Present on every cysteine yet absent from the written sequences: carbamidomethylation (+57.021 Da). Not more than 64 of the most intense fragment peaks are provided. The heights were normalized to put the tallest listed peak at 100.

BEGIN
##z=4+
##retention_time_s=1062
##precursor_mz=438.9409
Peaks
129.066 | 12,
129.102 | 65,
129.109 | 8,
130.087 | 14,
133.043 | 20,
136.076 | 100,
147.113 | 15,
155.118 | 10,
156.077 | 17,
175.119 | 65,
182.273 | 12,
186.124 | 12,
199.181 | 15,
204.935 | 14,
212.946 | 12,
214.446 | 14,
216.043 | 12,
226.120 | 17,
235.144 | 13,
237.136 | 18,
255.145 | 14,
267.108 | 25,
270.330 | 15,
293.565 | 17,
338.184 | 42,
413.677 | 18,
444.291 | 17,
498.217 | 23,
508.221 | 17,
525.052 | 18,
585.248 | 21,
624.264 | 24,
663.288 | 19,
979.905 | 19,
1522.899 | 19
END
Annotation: y1 = 175.119; y2 = 338.184; y3 = 498.217; y4 = 585.248; b2 = 267.108; b6 = 663.288; b7^2 = 413.677; y5-H2O = 624.264; b5-H2O = 508.221; internal AG = 129.066; immonium C(cam) = 133.043; immonium Y = 136.076
Candidates: {"HESATHYVDAGSCYR": "high, 99%"}
Formula: C73H105N23O26S | Precursor error: +1.3 ppm | Share of listed intensity explained: 50% | Backbone bonds with an ion: 7 of 14 | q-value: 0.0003 | Species: Elysia crispata | Precursor neutral mass: 1751.734 Da

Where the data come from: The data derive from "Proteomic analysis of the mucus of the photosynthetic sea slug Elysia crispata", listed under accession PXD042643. Derived from Elysia crispata. The sample: material: mucus; time: adult. Proteins were subjected to digestion with trypsin. Measured on Q Exactive (HCD).